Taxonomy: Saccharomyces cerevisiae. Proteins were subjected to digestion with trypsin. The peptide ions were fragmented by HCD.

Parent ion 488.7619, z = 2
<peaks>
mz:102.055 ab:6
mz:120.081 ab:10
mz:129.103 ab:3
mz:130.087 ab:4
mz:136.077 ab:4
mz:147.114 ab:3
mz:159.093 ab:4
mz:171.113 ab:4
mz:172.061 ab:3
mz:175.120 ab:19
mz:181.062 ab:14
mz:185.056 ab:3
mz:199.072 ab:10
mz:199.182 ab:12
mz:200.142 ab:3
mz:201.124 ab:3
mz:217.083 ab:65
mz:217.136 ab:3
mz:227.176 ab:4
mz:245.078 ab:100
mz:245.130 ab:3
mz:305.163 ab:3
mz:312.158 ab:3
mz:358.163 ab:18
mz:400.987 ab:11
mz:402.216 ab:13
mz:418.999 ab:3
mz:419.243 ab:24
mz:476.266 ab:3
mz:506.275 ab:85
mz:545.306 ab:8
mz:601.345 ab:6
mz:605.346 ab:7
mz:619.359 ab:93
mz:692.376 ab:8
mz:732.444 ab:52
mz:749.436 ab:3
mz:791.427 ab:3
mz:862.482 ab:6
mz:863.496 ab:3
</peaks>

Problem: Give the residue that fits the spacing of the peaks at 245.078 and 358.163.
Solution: The residue mass of leucine or isoleucine (L/I) is 113.084, which matches the gap of 113.085.

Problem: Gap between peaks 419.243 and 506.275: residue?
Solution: Gap 87.032: serine (S), residue mass 87.032.

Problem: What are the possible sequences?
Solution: DELLSPFR
Probability: 0.99

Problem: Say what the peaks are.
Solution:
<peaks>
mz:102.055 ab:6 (imm E)
mz:120.081 ab:10 (imm F)
mz:129.103 ab:3 (none)
mz:130.087 ab:4 (none)
mz:136.077 ab:4 (none)
mz:147.114 ab:3 (none)
mz:159.093 ab:4 (none)
mz:171.113 ab:4 (none)
mz:172.061 ab:3 (none)
mz:175.120 ab:19 (y_1+)
mz:181.062 ab:14 (none)
mz:185.056 ab:3 (none)
mz:199.072 ab:10 (none)
mz:199.182 ab:12 (internal LL-CO)
mz:200.142 ab:3 (none)
mz:201.124 ab:3 (internal LS)
mz:217.083 ab:65 (a_2+)
mz:217.136 ab:3 (none)
mz:227.176 ab:4 (internal LL)
mz:245.078 ab:100 (b_2+)
mz:245.130 ab:3 (y_4-NH3++)
mz:305.163 ab:3 (y_2-NH3+)
mz:312.158 ab:3 (none)
mz:358.163 ab:18 (b_3+)
mz:400.987 ab:11 (none)
mz:402.216 ab:13 (y_3-NH3+)
mz:418.999 ab:3 (none)
mz:419.243 ab:24 (y_3+)
mz:476.266 ab:3 (none)
mz:506.275 ab:85 (y_4+)
mz:545.306 ab:8 (none)
mz:601.345 ab:6 (y_5-H2O+)
mz:605.346 ab:7 (none)
mz:619.359 ab:93 (y_5+)
mz:692.376 ab:8 (none)
mz:732.444 ab:52 (y_6+)
mz:749.436 ab:3 (none)
mz:791.427 ab:3 (none)
mz:862.482 ab:6 (none)
mz:863.496 ab:3 (none)
</peaks>

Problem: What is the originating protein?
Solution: Altered inheritance of mitochondria protein 19, mitochondrial (AIM19, P40502), residues 12 to 19.